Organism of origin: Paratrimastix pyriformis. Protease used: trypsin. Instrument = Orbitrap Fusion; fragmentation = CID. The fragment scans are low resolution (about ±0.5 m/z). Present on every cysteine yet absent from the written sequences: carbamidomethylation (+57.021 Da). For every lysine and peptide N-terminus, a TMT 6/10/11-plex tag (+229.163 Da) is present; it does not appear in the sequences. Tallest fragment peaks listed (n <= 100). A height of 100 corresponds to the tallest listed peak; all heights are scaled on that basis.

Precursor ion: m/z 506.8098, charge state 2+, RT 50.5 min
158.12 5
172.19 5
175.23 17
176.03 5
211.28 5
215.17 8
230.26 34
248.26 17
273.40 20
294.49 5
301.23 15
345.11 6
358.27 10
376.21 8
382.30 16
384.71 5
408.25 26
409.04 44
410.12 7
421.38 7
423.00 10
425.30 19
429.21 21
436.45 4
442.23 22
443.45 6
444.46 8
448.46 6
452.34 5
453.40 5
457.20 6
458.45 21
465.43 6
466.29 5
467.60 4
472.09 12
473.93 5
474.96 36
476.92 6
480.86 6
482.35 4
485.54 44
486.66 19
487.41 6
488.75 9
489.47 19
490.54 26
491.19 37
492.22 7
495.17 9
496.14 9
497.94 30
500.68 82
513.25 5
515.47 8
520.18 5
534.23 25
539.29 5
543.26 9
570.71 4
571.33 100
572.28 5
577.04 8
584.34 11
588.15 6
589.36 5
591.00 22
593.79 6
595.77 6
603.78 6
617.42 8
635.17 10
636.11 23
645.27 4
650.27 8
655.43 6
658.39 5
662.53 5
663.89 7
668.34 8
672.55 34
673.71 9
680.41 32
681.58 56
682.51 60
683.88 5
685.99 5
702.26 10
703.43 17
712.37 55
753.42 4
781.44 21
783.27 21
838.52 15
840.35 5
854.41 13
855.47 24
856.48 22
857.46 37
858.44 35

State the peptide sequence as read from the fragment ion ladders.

Precursor at m/z 506.8098 and 2+, hence neutral mass 1011.605 Da.

y ladder from the C-terminus, baseline water + proton = 19.018:
y1 175.23: +156.21 = R
y3 345.11: +169.88 = a gap consistent with A + V, or G + L/I
y4 442.23: +97.12 = P
y5 513.25: +71.02 = A
y6 584.34: +71.09 = A
y7 655.43: +71.09 = A
y8 712.37: +56.94 = G
Spacing between the final y ion and MH+: 300.24 = A with the terminal +229.16

b ladder, starting at 1.007 for a proton, read from the N-terminus:
b1 301.23: +300.22 = A with the terminal +229.16
b2 358.27: +57.04 = G
b3 429.21: +70.94 = A
b5 571.33: +142.12 = a gap consistent with A + A
b6 668.34: +97.01 = P
b7 781.44: +113.10 = L/I
b8 838.52: +57.08 = G
From: last b ion; to: whole peptide (MH+ - H2O); difference: 156.08 = R

Record: peptide AGAAAPLGR, matched; mass 1011.603 Da, calculated. The mass differences alone cannot distinguish L from I.

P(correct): 99%
Assigned peaks: {"158.12": "y1-NH3", "175.23": "y1", "301.23": "b1", "345.11": "y3", "358.27": "b2", "429.21": "b3", "442.23": "y4", "482.35": "b4-H2O", "497.94": "p-H2O^2", "513.25": "y5", "543.26": "a5", "571.33": "b5", "572.28": "b5 M+1", "584.34": "y6", "650.27": "b6-H2O", "655.43": "y7", "668.34": "b6", "712.37": "y8", "753.42": "a7", "781.44": "b7", "838.52": "b8"}